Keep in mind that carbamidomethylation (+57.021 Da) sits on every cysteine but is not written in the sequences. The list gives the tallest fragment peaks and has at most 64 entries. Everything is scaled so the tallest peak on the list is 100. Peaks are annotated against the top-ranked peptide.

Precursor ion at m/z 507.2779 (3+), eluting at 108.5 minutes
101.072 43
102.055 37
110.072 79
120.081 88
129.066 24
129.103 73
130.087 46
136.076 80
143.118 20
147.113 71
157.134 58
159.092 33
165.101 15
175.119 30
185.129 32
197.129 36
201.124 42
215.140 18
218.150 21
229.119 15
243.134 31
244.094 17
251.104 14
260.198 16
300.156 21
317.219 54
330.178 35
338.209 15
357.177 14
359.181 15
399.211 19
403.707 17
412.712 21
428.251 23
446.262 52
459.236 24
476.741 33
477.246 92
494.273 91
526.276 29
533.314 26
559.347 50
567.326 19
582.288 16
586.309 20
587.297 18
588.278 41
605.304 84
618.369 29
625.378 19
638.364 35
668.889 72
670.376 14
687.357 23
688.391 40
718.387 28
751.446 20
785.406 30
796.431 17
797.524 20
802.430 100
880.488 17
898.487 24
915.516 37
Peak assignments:
| m/z | ion |
|---|---|
| 802.430 | y7+ |
| 477.246 | b5+ |
| 120.081 | Imm-F |
| 605.304 | b6+ |
| 129.103 | y1-H2O+ |
| 147.113 | y1+ |
| 317.219 | y3+ |
| 446.262 | y4+ |
| 559.347 | y5+ |
| 130.087 | y1-NH3+ |
| 101.072 | Imm-Q |
| 588.278 | b6-NH3+ |
| 688.391 | y6+ |
| 915.516 | y8+ |
| 102.055 | Imm-E |
| 330.178 | b4+ |
| 243.134 | internal EL |
| 785.406 | y7-NH3+ |
| 718.387 | b7+ |
| 459.236 | b5-H2O+ |
| 898.487 | y8-NH3+ |
| 687.357 | b13++ |
| 428.251 | y4-H2O+ |
| 300.156 | internal LQ(deam)G |
| 215.140 | internal EL-CO |
| 587.297 | b6-H2O+ |
| 244.094 | internal NE |
| 260.198 | y2+ |
| 670.376 | y6-H2O+ |
| 357.177 | internal LNE |
Suggested sequence: KGGSFQLNELQ(deam)GLK
Posterior probability: 0.99
Modified residues: deamidation on Q11
Matched intensity: 54%
From protein: Lactotransferrin (LTF, P02788)
Residues: 119-132
Order not fixed by the main ion series: K1-S4

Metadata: Organism: Homo sapiens. Experimental condition: material: stimulated saliva; extract: LysC and trypsin digest; method: nano-LC C18 reversed phase, Q Exactive HF, top12 DDA HCD. Digestion enzyme: trypsin. Fragmentation type: HCD.